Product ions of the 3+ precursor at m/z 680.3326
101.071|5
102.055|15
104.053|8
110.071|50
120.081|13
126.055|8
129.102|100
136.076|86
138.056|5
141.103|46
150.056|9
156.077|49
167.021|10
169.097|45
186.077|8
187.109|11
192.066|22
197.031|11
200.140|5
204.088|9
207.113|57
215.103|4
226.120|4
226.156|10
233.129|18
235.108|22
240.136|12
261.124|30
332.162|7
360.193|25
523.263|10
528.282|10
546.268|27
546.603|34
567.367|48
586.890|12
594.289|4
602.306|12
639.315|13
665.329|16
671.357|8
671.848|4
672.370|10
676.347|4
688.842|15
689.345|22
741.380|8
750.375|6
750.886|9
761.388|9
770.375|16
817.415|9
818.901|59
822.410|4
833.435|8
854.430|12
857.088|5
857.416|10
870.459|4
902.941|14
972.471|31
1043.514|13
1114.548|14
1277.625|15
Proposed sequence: YAPAPYVYAAPKYYGAHH - very strong
Monoisotopic mass: 2037.9737 Da
Mass error: +1.1 ppm
Bonds covered: 10 of 17
From protein: Adhesive plaque matrix protein-like (LOC103514031, A0A1S4EHC4)
Residues: 721-738
Taxon: Diaphorina citri
Precursor neutral mass: 2037.976 Da
Order taken from the database: Y1-A2, P11-H17
Peak annotations:
| m/z | ion |
|---|---|
| 110.071 | immonium H |
| 136.076 | immonium Y |
| 156.077 | y(1) |
| 207.113 | a(2) |
| 235.108 | b(2) |
| 240.136 | int APA |
| 332.162 | b(3) |
| 360.193 | int PYV |
| 528.282 | int PAPYV |
| 639.315 | y(11)²⁺ |
| 665.329 | int PYVYAA |
| 688.842 | y(12)²⁺ |
| 689.345 | y(12)²⁺+i |
| 770.375 | y(13)²⁺ |
| 818.901 | y(14)²⁺ |
| 854.430 | y(15)²⁺ |
| 902.941 | y(16)²⁺ |
| 972.471 | y(8) |
| 1043.514 | y(9) |
| 1114.548 | y(10) |
| 1277.625 | y(11) |

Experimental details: Organism: Diaphorina citri. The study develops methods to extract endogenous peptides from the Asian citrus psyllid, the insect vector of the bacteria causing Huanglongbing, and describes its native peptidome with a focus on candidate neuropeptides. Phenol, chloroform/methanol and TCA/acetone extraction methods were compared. The samples were not digested with a protease. MS instrument: Orbitrap Fusion Lumos.